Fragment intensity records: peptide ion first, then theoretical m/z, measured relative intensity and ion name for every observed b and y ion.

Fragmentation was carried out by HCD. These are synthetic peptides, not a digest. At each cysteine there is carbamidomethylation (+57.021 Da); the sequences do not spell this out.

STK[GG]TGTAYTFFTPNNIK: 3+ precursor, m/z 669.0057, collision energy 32
> 585.336;999 <y(5)>
> 833.452;609 <y(7)>
> 686.383;559 <y(6)>
> 980.520;270 <y(8)>
> 761.379;210 <b(7)>
> 147.113;130 <y(1)>
> 431.225;100 <b(3)>
> 924.442;100 <b(8)>
> 1081.568;100 <y(9)>
> 293.171;80 <y(5)++>
> 374.240;80 <y(3)>
> 1025.490;80 <b(9)>
> 488.283;70 <y(4)>
> 189.087;50 <b(2)>
> 690.342;50 <b(6)>
> 260.197;40 <y(2)>
> 1172.558;40 <b(10)>
> 513.249;30 <b(9)++>
> 660.317;30 <b(11)++>
> 343.695;20 <y(6)++>
> 1244.631;20 <y(10)>

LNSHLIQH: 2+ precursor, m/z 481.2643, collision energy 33
> 156.077;999 <y(1)>
> 565.309;250 <b(5)>
> 510.303;180 <y(4)>
> 424.722;160 <y(7)++>
> 452.225;160 <b(4)>
> 228.134;150 <b(2)>
> 324.185;140 <y(5)++>
> 367.701;140 <y(6)++>
> 397.219;130 <y(3)>
> 647.362;110 <y(5)>
> 734.394;110 <y(6)>
> 678.393;100 <b(6)>
> 284.135;90 <y(2)>
> 806.452;50 <b(7)>
> 848.437;50 <y(7)>
> 315.166;40 <b(3)>

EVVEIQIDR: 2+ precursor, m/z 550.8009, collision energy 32
> 773.415;999 <y(6)>
> 872.484;929 <y(7)>
> 644.373;839 <y(5)>
> 229.118;749 <b(2)>
> 531.289;689 <y(4)>
> 175.119;280 <y(1)>
> 403.230;240 <y(3)>
> 290.146;130 <y(2)>
> 328.187;60 <b(3)>
> 322.690;50 <y(5)++>
> 457.229;50 <b(4)>
> 436.745;20 <y(7)++>
> 971.552;20 <y(8)>

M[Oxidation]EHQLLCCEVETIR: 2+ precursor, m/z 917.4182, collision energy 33
> 1292.634;999 <y(10)>
> 1179.550;989 <y(9)>
> 1066.466;849 <y(8)>
> 779.379;829 <y(12)++>
> 1420.692;619 <y(11)>
> 414.144;400 <b(3)>
> 542.203;400 <b(4)>
> 175.119;320 <y(1)>
> 906.435;300 <y(7)>
> 655.287;280 <b(5)>
> 389.251;220 <y(3)>
> 518.293;180 <y(4)>
> 617.362;180 <y(5)>
> 768.371;150 <b(6)>
> 746.404;120 <y(6)>
> 288.203;90 <y(2)>
> 1557.751;70 <y(12)>
> 277.085;40 <b(2)>
> 843.901;40 <y(13)++>
> 1217.475;40 <b(9)>
> 710.850;30 <y(11)++>
> 928.402;30 <b(7)>
> 1316.543;30 <b(10)>
> 1445.586;20 <b(11)>
> 609.241;10 <b(9)++>

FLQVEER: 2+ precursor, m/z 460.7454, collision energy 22
> 660.331;999 <y(5)>
> 532.273;380 <y(4)>
> 261.160;370 <b(2)>
> 330.669;160 <y(5)++>
> 389.218;150 <b(3)>
> 433.204;150 <y(3)>
> 773.415;90 <y(6)>
> 387.211;80 <y(6)++>
> 304.162;60 <y(2)>
> 175.119;30 <y(1)>
> 488.287;20 <b(4)>

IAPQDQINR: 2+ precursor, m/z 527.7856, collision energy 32
> 435.725;999 <y(7)++>
> 870.443;180 <y(7)>
> 645.331;160 <y(5)>
> 773.390;100 <y(6)>
> 185.128;50 <b(2)>
> 471.244;50 <y(8)++>
> 530.305;50 <y(4)>
> 175.119;20 <y(1)>
> 289.162;20 <y(2)>
> 387.199;20 <y(6)++>
> 402.246;20 <y(3)>
> 941.480;20 <y(8)>

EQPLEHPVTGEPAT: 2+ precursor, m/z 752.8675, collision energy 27
> 288.155;999 <y(3)>
> 1217.580;470 <b(11)>
> 1247.627;400 <y(12)>
> 258.108;320 <b(2)>
> 734.347;110 <b(6)>
> 624.317;100 <y(12)++>
> 771.388;70 <y(8)>
> 930.468;50 <b(8)>
> 120.066;40 <y(1)>
> 191.103;40 <y(2)>
> 693.338;40 <b(13)++>
> 575.267;30 <y(6)>
> 908.447;30 <y(9)>
> 1031.516;30 <b(9)>
> 355.161;20 <b(3)>
> 597.288;20 <b(5)>
> 609.293;20 <b(11)++>
> 657.820;20 <b(12)++>
> 688.346;20 <y(13)++>
> 1037.490;20 <y(10)>
> 1088.537;20 <b(10)>
> 417.198;10 <y(4)>
> 1150.574;10 <y(11)>
> 1385.670;10 <b(13)>

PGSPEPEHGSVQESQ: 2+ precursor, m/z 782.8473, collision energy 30
> 234.108;999 <y(2)>
> 242.114;819 <b(3)>
> 147.076;799 <y(1)>
> 468.209;789 <b(5)>
> 666.297;629 <b(13)++>
> 1097.486;559 <y(10)>
> 709.813;470 <b(14)++>
> 601.775;440 <b(12)++>
> 831.363;400 <b(8)>
> 155.081;380 <b(2)>
> 1074.485;370 <b(11)>
> 1202.544;370 <b(12)>
> 1331.586;320 <b(13)>
> 662.294;260 <y(12)++>
> 871.390;250 <y(8)>
> 1323.581;250 <y(12)>
> 491.210;220 <y(4)>
> 363.151;180 <y(3)>
> 975.417;170 <b(10)>
> 734.332;160 <y(7)>
> 694.304;150 <b(7)>
> 1418.618;140 <b(14)>
> 888.385;120 <b(9)>
> 488.212;90 <b(10)++>
> 537.746;90 <b(11)++>
> 705.810;60 <y(13)++>
> 1467.635;60 <y(14)>
> 339.166;50 <b(4)>
> 1410.613;50 <y(13)>
> 677.310;40 <y(6)>
> 549.247;30 <y(10)++>
> 1226.528;30 <y(11)>
> 444.696;20 <b(9)++>
> 565.262;20 <b(6)>
> 1000.433;20 <y(9)>
> 416.185;10 <b(8)++>

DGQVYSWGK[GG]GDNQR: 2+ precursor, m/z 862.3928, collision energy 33
> 1161.540;999 <y(9)>
> 1324.603;889 <y(10)>
> 888.428;859 <y(7)>
> 301.114;819 <b(3)>
> 1074.508;480 <y(8)>
> 589.269;330 <y(5)>
> 400.183;280 <b(4)>
> 417.220;280 <y(3)>
> 1423.671;170 <y(11)>
> 831.407;140 <y(6)>
> 173.056;120 <b(2)>
> 175.119;110 <y(1)>
> 1307.565;70 <b(11)>
> 532.247;60 <y(4)>
> 303.178;50 <y(2)>
> 563.246;50 <b(5)>
> 581.273;40 <y(9)++>
> 662.805;40 <y(10)++>
> 537.757;30 <y(8)++>
> 650.278;30 <b(6)>
> 712.339;20 <y(11)++>

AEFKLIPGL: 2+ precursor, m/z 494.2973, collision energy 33
> 286.176;999 <y(3)>
> 589.334;390 <b(5)>
> 702.419;350 <b(6)>
> 201.087;240 <b(2)>
> 132.102;190 <y(1)>
> 476.250;120 <b(4)>
> 787.508;120 <y(7)>
> 856.493;80 <b(8)>
> 348.155;60 <b(3)>
> 399.260;60 <y(4)>
> 189.123;50 <y(2)>
> 640.439;50 <y(6)>

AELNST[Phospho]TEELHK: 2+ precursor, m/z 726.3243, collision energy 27
> 626.284;999 <y(10)++>
> 201.087;839 <b(2)>
> 1138.478;500 <y(9)>
> 1024.435;340 <y(8)>
> 756.389;330 <y(6)>
> 569.742;320 <y(9)++>
> 428.214;280 <b(4)>
> 284.172;270 <y(2)>
> 314.171;260 <b(3)>
> 147.113;210 <y(1)>
> 655.341;190 <y(5)>
> 526.298;180 <y(4)>
> 1251.562;170 <y(10)>
> 397.256;160 <y(3)>
> 515.246;140 <b(5)>
> 937.403;110 <y(7)>
> 690.806;100 <y(11)++>
> 1305.536;80 <b(11)>
> 512.721;50 <y(8)++>